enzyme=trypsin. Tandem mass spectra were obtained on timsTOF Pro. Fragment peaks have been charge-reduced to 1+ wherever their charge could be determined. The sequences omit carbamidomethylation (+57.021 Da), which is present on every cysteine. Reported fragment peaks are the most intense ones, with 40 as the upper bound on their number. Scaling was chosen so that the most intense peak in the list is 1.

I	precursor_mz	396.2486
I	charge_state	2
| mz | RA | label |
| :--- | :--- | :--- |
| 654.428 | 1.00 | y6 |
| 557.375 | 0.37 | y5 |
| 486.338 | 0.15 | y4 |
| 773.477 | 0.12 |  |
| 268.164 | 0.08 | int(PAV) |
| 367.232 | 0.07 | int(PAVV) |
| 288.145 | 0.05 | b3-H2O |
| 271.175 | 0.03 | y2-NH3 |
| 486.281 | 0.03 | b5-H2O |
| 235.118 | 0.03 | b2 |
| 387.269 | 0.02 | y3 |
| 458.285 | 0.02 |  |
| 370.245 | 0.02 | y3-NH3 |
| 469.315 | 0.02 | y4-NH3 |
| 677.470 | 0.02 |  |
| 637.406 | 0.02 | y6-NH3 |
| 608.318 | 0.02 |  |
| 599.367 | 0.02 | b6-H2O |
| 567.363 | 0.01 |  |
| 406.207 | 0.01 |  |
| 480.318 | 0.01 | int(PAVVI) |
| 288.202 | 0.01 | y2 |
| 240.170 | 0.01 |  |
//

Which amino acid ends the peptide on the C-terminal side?
Arginine, symbol R.

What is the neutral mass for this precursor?
The expression (m/z − 1.00728) × 2 evaluates to 790.483 Da.

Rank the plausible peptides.
HPAVVIR [99%]

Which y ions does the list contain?
y2, y3, y4, y5 and y6.

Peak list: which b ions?
b2.